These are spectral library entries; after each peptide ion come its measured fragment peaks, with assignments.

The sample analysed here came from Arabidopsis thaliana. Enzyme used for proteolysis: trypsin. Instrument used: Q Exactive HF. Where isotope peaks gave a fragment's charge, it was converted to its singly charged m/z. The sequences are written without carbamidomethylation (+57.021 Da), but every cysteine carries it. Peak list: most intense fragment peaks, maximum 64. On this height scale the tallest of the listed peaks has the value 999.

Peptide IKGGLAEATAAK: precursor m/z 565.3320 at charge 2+
    84.0451:15 Imm-E-H2O
    84.0814:133 Imm-K-NH3
    86.0969:309 Imm-L/I
    101.0714:15
    102.0556:29 Imm-E
    110.0717:36
    129.1023:999 y1-H2O
    130.0868:61 y1-NH3
    131.1176:97
    136.0758:154
    147.1126:129 y1
    155.0822:11
    157.0970:11
    158.9659:11
    175.1189:76
    197.1646:29
    201.1244:13 y2-NH3
    214.1193:14
    218.1507:35 y2
    223.3332:13
    225.1232:57
    225.1589:12 b2-NH3
    235.1439:212
    242.1503:139 internal-GLA
    242.1866:120 b2
    263.1387:72
    272.1722:13
    275.2086:10
    289.1873:15 y3
    299.1738:12 internal-GGLA
    313.1867:35
    356.2308:13 b4
    361.0880:33
    384.2257:12
    390.2361:13 y4
    461.2735:32 y5
    499.7880:61 y11-H2O^2
    512.7775:17
    513.3195:25
    532.7654:32
    547.2755:40
    547.8158:50
    555.7816:133
    556.8076:30
    575.3511:30
    590.3171:14 y6
    653.3259:34
    661.3472:66 y7
    667.3204:39
    670.3604:12
    688.4388:32
    724.3650:15
    738.3542:56
    742.3776:19
    817.4789:43
    831.4563:32 y9
    867.3917:220
    870.4736:51 y10-H2O
    887.5017:14
    888.4863:780 y10
    966.4630:14
    999.5464:123 y11-NH3
    1016.5730:651 y11
    1129.6635:629 p
Match probability: 99%

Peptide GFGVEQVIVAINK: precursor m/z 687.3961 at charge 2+
    110.0715:102
    120.0809:401 Imm-F
    129.1023:627 y1-H2O
    130.0866:70 y1-NH3
    136.0759:119
    147.1125:160 y1
    157.0972:138 internal-GV
    157.1333:73 internal-AI-CO
    177.1021:622 a2
    185.1289:133 internal-AI
    187.1436:119
    199.1802:71
    205.0971:418 b2
    215.1392:95
    226.1188:76
    227.1755:130
    228.1351:74 internal-QV
    229.1187:86 internal-VE
    240.0974:86 internal-EQ-H2O
    244.1302:108 y2-NH3
    251.1493:81
    256.1649:161
    258.1075:125 internal-EQ
    261.1554:572 y2
    262.1187:971 b3
    284.1956:84 internal-IVA
    286.1383:71 internal-GVE
    308.1961:62
    315.1801:107
    333.1919:560 a4
    339.1676:92 internal-VEQ-H2O
    340.2584:113
    357.1757:131 internal-VEQ
    361.1831:296 b4
    374.2397:257 y3
    380.1936:157
    391.1587:66
    445.2767:650 y4
    448.2563:141
    452.2458:72
    462.2340:79 a5
    472.2178:103 b5-H2O
    490.2328:65 b5
    511.3218:76
    513.2727:60
    535.2893:148
    544.3463:485 y5
    618.2879:85 b6
    626.3536:74
    634.3596:62
    634.8760:60
    640.3679:151
    657.4299:647 y6
    659.3901:90
    717.3587:105 b7
    756.5001:457 y7
    830.4360:61 b8
    867.5358:105 y8-NH3
    884.5573:449 y8
    995.5928:112 y9-H2O
    1013.5991:999 y9
    1169.6891:277 y11
    1355.7693:64
    1374.7406:89
Match probability: 99%

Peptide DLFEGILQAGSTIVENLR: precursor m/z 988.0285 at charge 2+
    175.1191:60 y1
    201.1234:85 a2
    229.1183:160 b2
    242.1499:36 internal-LQ
    261.1594:30 internal-LF
    277.1182:137 internal-FE
    288.2029:41 y2
    297.1787:43
    300.1553:58 internal-EGI
    331.1644:40
    334.1393:215 internal-FEG
    376.1864:161 b3
    390.2027:27 internal-LFE
    395.2292:27
    397.1713:47
    402.2477:112 y3
    415.1823:62
    419.2294:59
    444.2489:42
    447.2227:71 internal-LFEG
    475.2192:51
    487.2192:24 b4-H2O
    505.2281:79 b4
    510.2567:53
    516.2430:29
    517.2302:37
    528.2692:48
    531.2917:212 y4
    534.2559:57 a5
    541.3002:34
    544.2385:102 b5-H2O
    560.3085:47
    562.2506:412 b5
    573.2931:62
    594.3237:24 y11^2
    612.3317:26
    629.3309:27
    630.3577:206 y5
    647.3400:170 a6
    657.3248:81 b6-H2O
    662.3871:27
    675.3348:336 b6
    743.4408:105 y6
    760.4232:31 a7
    770.4109:39 b7-H2O
    788.4198:113 b7
    803.3960:26
    844.4890:119 y7
    874.4312:30
    916.4773:44 b8
    931.5219:166 y8
    970.5229:46 y9-H2O
    1041.5653:35 y10-H2O
    1059.5795:873 y10
    1169.6300:58 y11-H2O
    1170.6138:136 y11-NH3
    1187.6372:856 y11
    1265.6838:45
    1283.7010:61 y12-NH3
    1300.7211:999 y12
    1413.8051:89 y13
    1453.8052:26 y14-NH3
    1470.8257:303 y14
    1599.8672:100 y15
Match probability: 99%

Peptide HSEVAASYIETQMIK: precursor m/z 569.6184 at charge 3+
    120.0811:137
    129.1024:176 y1-H2O
    130.0862:103 y1-NH3
    136.0757:999 Imm-Y
    145.0971:51
    147.1128:189 y1
    148.0604:186
    155.0811:51
    173.0918:53
    173.1285:63
    175.1190:83
    185.0916:77
    201.1236:59
    215.1387:62 internal-IE-CO
    223.1078:116
    225.0987:83 b2
    230.1130:94 internal-TQ
    243.1338:91 internal-IE
    249.1599:151
    256.1277:49
    260.1967:132 y2
    261.1445:165
    341.1449:93 internal-ETQ-H2O
    349.1489:86
    354.1407:75 b3
    359.1563:97 internal-ETQ
    361.1541:59 internal-TQM
    391.2373:114 y3
    442.7469:97
    453.2079:173 b4
    454.7608:52
    490.1939:92 internal-ETQM
    519.2953:69 y4
    524.2457:308 b5
    577.2729:54 b6-H2O
    589.3344:66
    595.2834:285 b6
    601.3701:57
    603.2770:72
    619.8289:91
    620.3431:375 y5
    654.3204:48 a7
    664.3040:663 b7-H2O
    682.3146:345 b7
    686.3851:69
    731.3744:167 y6-H2O
    749.3864:755 y6
    765.3575:96
    779.3693:334
    799.3716:136
    817.3841:49 a8
    827.3673:321 b8-H2O
    839.5013:48
    845.3756:254 b8
    850.4399:81
    862.4688:480 y7
    878.4367:485
    884.4963:96
    950.4725:87
    958.4573:72 b9
    965.5422:123
    991.5185:82
    1025.5306:96 y8
    1434.7013:55
Match probability: 99%

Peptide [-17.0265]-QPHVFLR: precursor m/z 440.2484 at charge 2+
    70.0657:144 Imm-P
    72.0813:127 Imm-V
    74.0606:29
    84.0450:30 a1
    84.0814:40
    86.0969:648 Imm-L/I
    87.0560:15
    88.0396:25
    102.0552:36
    110.0716:146 Imm-H
    112.0874:14 Imm-R-NH3
    115.0869:17
    120.0809:345 Imm-F
    129.1025:70
    136.0756:90
    141.0660:14
    143.1176:27
    147.1125:30
    158.0926:73 y1-NH3
    159.0918:27
    173.1284:36
    175.1190:262 y1
    181.0970:80 a2
    183.1120:15
    186.0880:26
    187.1081:32
    187.1444:16
    191.0816:112 b2-H2O
    199.1807:28
    201.1233:80
    209.0920:109 b2
    209.1395:59 internal-HV-CO
    217.1336:25
    229.1179:28
    233.1651:91 internal-FL-CO
    237.1345:45 internal-HV
    249.1233:52
    249.1600:17
    261.1596:29 internal-FL
    288.2029:95 y2
    317.6759:40
    318.1550:16 a3
    346.1509:243 b3
    388.2281:37
    391.1931:15
    417.2250:183 a4
    422.2318:55
    431.2380:34 p-H2O^2
    435.2710:395 y3
    444.2390:15
    445.2170:77 b4
    534.3389:235 y4
    558.3363:61
    592.2869:46 b5
    599.8243:14
    602.3366:32
    619.3002:68
    653.3290:14
    671.3980:561 y5
    879.4830:999 p
    971.5510:55
    1118.6234:38
    1215.6757:260
    1330.6954:22
Match probability: 90%